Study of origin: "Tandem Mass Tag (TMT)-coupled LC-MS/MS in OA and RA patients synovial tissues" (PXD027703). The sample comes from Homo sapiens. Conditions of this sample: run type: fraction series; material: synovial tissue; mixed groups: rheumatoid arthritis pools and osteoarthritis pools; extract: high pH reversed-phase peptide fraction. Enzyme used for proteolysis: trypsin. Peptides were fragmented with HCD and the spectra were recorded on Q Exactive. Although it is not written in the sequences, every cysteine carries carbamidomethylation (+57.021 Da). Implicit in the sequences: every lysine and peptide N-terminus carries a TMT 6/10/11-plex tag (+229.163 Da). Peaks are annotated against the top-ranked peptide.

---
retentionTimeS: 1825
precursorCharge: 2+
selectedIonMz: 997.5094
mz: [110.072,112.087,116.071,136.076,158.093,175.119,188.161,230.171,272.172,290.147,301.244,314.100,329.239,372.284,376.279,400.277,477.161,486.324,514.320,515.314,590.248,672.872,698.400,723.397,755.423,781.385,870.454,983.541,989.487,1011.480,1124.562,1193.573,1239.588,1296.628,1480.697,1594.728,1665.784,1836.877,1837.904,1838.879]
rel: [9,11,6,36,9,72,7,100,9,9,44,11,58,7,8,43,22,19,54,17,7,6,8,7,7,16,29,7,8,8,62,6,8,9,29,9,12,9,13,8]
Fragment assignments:
| m/z | ion |
|---|---|
| 112.087 | imm(R-17) |
| 136.076 | imm(Y) |
| 158.093 | y1-17 |
| 175.119 | y1 |
| 230.171 | cleaved tag |
| 290.147 | y2 |
| 301.244 | a1 |
| 329.239 | b1 |
| 372.284 | a2 |
| 400.277 | b2 |
| 486.324 | a3 |
| 514.320 | b3 |
| 698.400 | b5 |
| 755.423 | b6 |
| 781.385 | y6 |
| 870.454 | b7 |
| 983.541 | b8 |
| 1011.480 | y8 |
| 1124.562 | y9 |
| 1239.588 | y10 |
| 1480.697 | y13 |
| 1594.728 | y14 |
| 1665.784 | y15 |
Peptide call: VANPSGN(+0.98)LTETYVQDR
Estimated confidence: 99%
Modifications: deamidation on N7 | Calculated mass: 1992.9955 Da | Explained intensity: 80% | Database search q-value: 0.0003 | Source protein: Filamin-A (FLNA, P21333) | Protein positions: 1297-1312 | Precursor neutral mass: 1993.004 Da | Order not shown by the fragments: P4-S5, T9-E10, T11-Q14